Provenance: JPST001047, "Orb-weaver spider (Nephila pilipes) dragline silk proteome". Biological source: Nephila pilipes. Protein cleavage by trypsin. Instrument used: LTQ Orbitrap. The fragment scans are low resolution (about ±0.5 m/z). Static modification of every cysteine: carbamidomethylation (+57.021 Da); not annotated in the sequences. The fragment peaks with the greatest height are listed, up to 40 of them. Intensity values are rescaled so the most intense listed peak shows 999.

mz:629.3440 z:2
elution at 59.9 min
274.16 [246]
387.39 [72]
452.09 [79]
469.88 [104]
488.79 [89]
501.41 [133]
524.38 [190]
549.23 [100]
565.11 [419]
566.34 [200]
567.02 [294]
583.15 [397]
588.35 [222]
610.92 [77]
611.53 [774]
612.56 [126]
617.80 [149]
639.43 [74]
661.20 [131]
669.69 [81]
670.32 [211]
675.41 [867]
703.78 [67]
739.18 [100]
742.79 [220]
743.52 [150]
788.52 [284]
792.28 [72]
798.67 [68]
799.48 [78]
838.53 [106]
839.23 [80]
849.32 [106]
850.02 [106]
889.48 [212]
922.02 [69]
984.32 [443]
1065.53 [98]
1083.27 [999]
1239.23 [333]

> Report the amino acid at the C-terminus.
Arginine, written R.

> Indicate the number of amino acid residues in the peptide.
Residue count: 12.

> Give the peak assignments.
y(2) +VR 274.16
y(3) +L 387.39
y(4) +N 501.41
y(5) +S 588.35
y(6) +S 675.41
y(7) +L 788.52
y(8) +T 889.48
y(9)(2+) +S 488.79
y(10)(2+) +A 524.38
b(6) 583.15
b(7) +S 670.32
b(10) +SNL 984.32
b(11) +V 1083.27
b(5)-H2O 452.09
b(11)-H2O 1065.53
y(11)-H2O(2+) or b(6)-H2O 565.11

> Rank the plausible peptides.
(pyro)-QVASTLSSNLVR, very strong, 99%

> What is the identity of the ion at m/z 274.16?
m/z 274.16 is assigned as y(2), that is, the last 2 residues (VR), charge 1+.

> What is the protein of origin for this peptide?
Aciniform spidroin 1A variant 1 (AcSp1A1, A0A8X6QUC5), residues 551 to 562.